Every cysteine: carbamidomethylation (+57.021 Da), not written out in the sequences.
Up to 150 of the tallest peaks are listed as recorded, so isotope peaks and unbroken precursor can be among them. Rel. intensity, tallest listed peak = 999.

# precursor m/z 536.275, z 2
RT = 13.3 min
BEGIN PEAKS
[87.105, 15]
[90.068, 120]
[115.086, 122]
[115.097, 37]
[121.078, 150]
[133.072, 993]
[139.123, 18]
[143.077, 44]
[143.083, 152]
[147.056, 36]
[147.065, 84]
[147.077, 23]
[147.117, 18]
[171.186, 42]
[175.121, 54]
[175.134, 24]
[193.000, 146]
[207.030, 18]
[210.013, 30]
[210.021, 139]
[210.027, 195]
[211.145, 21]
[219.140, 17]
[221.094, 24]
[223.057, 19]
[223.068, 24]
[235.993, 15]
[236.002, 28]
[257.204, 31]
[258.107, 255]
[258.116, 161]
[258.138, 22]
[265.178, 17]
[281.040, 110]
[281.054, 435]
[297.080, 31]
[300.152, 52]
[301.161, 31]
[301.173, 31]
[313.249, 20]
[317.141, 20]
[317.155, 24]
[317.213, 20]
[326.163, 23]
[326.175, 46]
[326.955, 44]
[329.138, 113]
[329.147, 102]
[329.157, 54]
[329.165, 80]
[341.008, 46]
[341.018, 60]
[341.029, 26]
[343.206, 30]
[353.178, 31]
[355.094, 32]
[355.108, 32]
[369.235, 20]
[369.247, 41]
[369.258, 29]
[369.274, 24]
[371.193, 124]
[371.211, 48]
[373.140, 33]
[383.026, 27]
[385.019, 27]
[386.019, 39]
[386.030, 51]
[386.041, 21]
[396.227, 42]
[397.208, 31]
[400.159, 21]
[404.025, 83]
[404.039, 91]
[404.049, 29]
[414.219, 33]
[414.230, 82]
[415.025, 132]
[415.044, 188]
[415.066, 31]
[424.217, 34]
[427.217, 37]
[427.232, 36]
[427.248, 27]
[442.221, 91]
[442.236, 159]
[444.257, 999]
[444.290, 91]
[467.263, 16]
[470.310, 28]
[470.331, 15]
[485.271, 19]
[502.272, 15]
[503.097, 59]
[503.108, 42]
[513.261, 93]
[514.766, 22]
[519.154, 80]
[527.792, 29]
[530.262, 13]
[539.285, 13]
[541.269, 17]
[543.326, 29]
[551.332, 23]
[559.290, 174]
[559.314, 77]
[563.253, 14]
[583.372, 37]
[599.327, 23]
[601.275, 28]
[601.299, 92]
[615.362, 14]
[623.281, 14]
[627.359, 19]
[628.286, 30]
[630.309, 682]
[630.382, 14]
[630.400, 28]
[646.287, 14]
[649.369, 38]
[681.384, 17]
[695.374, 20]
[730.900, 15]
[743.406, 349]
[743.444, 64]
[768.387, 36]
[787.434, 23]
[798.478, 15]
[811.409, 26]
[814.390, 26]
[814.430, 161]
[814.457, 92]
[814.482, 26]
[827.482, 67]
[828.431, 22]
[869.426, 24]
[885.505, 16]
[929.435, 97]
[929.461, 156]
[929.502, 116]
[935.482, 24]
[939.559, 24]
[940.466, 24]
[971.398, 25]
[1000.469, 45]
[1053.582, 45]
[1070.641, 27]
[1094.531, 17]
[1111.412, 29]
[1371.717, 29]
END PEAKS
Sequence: AADALADPATR (confident)
Elemental formula: C44H74N14O17
Calculated mass: 1070.5356 Da
Explained intensity: 35%
Cleavages seen: 7 of 10
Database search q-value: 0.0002
Neutral mass: 1070.535 Da
Order not shown by the fragments: P8-T10
Peak identities: a2 (115.09), b2 (143.08), y1 (175.12), b3 (258.11), b4 (329.15), internal ADAL (371.19), internal LADP (397.21), b5-H2O (424.22), y4-NH3 (427.23), b5 (442.24), y4 (444.26), a6 (485.27), b6 (513.26), y5-H2O (541.27), y5 (559.29), b7 (628.29), y6 (630.31), y7 (743.41), y8 (814.43), y9 (929.46)

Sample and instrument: Source species: Streptomyces globisporus. Streptomyces isolates from the rhizosphere of wild medicinal plants are screened for novel bioactive compounds, with shotgun proteomics used to support discovery and characterization. Isolates were grown in ISP-4 broth for three days and their intracellular proteins were profiled. Recorded for this sample: material: mycelium; setting: rhizosphere isolate of wild medicinal plants; medium: ISP-4 broth; time: 3 days growth; extract: intracellular proteins, tryptic digest. Digested with trypsin. The mass spectrometer used for acquisition was TripleTOF 5600.